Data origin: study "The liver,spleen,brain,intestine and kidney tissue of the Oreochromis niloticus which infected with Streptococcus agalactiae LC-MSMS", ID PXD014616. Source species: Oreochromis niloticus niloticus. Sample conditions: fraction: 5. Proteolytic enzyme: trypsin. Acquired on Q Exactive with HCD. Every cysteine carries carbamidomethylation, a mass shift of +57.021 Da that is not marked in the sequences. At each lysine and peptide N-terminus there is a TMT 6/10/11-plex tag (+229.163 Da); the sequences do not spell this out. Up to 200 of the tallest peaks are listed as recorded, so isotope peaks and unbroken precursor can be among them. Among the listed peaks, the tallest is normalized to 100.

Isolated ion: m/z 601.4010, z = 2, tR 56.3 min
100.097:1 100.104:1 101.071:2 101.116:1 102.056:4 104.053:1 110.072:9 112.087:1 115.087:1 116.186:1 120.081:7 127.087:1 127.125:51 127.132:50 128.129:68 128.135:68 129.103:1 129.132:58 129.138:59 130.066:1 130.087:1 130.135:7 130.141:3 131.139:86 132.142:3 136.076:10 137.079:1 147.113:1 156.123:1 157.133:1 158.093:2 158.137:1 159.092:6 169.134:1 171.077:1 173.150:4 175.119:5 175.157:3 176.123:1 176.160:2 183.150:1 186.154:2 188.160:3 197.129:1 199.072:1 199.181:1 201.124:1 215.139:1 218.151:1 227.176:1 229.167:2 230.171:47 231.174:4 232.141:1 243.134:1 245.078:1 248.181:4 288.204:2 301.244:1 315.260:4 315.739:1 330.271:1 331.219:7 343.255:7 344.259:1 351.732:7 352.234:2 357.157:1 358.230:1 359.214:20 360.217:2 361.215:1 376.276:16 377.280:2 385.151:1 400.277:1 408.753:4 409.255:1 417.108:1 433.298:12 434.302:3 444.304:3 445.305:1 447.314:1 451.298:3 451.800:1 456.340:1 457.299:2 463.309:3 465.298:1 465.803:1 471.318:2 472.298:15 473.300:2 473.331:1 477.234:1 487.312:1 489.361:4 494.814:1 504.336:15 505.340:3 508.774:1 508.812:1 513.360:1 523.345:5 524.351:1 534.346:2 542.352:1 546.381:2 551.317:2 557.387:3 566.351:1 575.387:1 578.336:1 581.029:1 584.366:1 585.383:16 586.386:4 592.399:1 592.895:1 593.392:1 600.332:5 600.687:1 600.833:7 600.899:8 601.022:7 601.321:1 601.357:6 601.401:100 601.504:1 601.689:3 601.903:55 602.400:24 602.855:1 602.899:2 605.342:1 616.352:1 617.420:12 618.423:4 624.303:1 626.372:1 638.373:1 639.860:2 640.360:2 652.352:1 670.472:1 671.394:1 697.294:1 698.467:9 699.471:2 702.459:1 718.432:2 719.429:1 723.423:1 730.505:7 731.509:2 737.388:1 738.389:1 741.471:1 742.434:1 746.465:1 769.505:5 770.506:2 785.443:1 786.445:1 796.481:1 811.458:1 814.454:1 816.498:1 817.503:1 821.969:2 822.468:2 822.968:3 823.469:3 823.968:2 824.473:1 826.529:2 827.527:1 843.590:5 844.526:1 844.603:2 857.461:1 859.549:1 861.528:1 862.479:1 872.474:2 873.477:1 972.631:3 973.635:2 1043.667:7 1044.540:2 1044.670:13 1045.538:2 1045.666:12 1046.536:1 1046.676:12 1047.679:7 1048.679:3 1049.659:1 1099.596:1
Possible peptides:
* ELLLAGK, probability 98%
Modifications: only the fixed ones
Explained intensity: 73%
Bonds covered: 6 of 6
From protein: Dynactin subunit 4 (DCTN4, I3KMJ2)
Location: 371-377
Marked peaks:
102.056 immonium E
127.125 tag reporter
127.132 tag reporter
128.129 tag reporter
128.135 tag reporter
129.132 tag reporter
129.138 tag reporter
130.135 tag reporter
130.141 tag reporter
131.139 tag reporter
132.142 tag reporter M+1
230.171 whole tag
231.174 whole tag M+1
331.219 a1
359.214 b1
360.217 b1 M+1
376.276 y1
377.280 y1 M+1
433.298 y2
434.302 y2 M+1
444.304 a2
445.305 a2 M+1
472.298 b2
473.300 b2 M+1
487.312 y3-17
504.336 y3
505.340 y3 M+1
557.387 a3
585.383 b3
586.386 b3 M+1
592.399 prec-18^2
592.895 prec-18^2 M+1
593.392 prec-18^2 M+2
601.401 prec^2
601.903 prec^2 M+1
602.400 prec^2 M+2
602.899 prec^2 M+3
617.420 y4
618.423 y4 M+1
670.472 a4
698.467 b4
699.471 b4 M+1
730.505 y5
731.509 y5 M+1
769.505 b5
770.506 b5 M+1
826.529 b6
827.527 b6 M+1
843.590 y6